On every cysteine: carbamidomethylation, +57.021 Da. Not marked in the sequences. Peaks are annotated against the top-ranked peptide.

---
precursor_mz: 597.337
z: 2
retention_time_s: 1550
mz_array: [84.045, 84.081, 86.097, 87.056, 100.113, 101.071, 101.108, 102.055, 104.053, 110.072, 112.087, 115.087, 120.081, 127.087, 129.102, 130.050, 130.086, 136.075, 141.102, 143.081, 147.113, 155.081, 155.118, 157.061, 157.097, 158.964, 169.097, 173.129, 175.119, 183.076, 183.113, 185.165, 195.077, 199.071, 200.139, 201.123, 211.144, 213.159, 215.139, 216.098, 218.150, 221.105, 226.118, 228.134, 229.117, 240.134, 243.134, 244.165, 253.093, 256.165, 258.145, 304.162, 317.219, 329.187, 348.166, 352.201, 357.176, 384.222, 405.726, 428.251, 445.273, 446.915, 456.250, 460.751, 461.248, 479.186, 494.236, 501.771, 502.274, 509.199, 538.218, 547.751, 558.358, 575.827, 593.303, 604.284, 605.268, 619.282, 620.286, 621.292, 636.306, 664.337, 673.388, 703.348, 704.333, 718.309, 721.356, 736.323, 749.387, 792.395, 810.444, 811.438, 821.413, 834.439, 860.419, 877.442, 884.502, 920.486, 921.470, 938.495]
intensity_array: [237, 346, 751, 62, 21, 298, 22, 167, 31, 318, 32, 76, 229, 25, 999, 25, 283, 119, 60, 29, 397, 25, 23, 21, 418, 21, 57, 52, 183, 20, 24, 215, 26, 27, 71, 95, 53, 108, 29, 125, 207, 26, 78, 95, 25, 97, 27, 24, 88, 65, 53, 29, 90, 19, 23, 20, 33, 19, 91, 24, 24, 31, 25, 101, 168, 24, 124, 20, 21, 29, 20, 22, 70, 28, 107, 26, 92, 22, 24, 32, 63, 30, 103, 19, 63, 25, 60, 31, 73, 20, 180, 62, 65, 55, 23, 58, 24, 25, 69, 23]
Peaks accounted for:
- 147.113: y1
- 218.150: y2
- 317.219: y3
- 445.273: y4
- 558.358: y5
- 673.388: y6
- 810.444: y7
- 405.726: y7^2
- 938.495: y8
- 157.097: b1
- 256.165: b2
- 384.222: b3
- 636.306: b5
- 749.387: b6
- 877.442: b7
- 130.086: y1-17
- 200.139: y2-18
- 201.123: y2-17
- 428.251: y4-17
- 920.486: y8-18
- 921.470: y8-17
- 460.751: y8-18^2
- 461.248: y8-17^2
- 619.282: b5-17
- 860.419: b7-17
- 129.102: a1
- 228.134: internal-VQ
- 229.117: internal-DL
- 253.093: internal-HD
- 357.176: internal-DLQ
- 494.236: internal-QHDL
- 84.045: immonium Q-17
- 84.081: immonium K-17
- 86.097: immonium L/I
- 101.071: immonium Q
- 101.108: immonium K
- 110.072: immonium H
Candidate peptides:
* [Carbamyl]-LVQHDLQVAK 0.99
Mods: carbamylation on the N-terminus
Backbone bonds with an ion: 9 of 9
From protein: Coiled-coil domain-containing protein 50 (CCDC50, Q8IVM0)
Location: 51-60
Protein's organism: Homo sapiens
Observed mass: 1192.659 Da

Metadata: Sample from Homo sapiens. Sample conditions: material: lung tissue; clinical group: lung squamous cell carcinoma tumor; method: label-free LC-MS/MS, Q Exactive, basic reversed-phase fractionation; fraction: bRPLC fraction 12. Proteolytic enzyme: trypsin. Fragmentation mode: HCD.